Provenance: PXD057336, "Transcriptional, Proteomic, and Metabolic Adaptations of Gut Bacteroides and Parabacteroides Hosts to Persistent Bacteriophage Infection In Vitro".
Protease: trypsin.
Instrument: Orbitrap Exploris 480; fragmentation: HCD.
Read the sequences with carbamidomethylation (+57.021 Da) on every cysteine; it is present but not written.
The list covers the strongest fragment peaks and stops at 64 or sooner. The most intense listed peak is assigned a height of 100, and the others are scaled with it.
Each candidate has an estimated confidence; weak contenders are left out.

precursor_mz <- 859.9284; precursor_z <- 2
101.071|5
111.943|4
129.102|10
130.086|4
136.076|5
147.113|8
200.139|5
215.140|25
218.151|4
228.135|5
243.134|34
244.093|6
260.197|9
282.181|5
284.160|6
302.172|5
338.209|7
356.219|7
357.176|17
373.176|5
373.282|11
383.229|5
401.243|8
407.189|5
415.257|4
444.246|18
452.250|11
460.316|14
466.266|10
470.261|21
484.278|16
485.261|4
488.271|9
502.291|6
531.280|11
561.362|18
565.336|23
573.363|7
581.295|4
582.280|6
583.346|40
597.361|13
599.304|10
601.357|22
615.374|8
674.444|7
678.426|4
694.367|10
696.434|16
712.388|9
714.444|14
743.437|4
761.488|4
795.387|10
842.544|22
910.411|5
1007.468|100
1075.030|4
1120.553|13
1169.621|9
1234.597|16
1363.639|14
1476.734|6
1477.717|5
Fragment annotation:
mz,ion
129.102,y1-H2O
130.086,y1-NH3
136.076,immonium Y
147.113,y1
200.139,y2-H2O
215.140,a2
218.151,y2
228.135,int. NL
243.134,b2
244.093,int. EN
338.209,b3-H2O
356.219,b3
357.176,int. IEN
444.246,y4
470.261,int. IIEN
485.261,b4
531.280,y5
581.295,b5-H2O
582.280,b5-NH3
599.304,b5
712.388,b6
795.387,y7
910.411,y8
1007.468,y9
1120.553,y10
1234.597,y11
1363.639,y12
1476.734,y13
Proposed peptide: EIIENLPDTYSPEAK
Est. probability: 0.99
Precursor mass error: +0.7 ppm | Share of listed intensity explained: 51% | Measured neutral mass: 1717.842 Da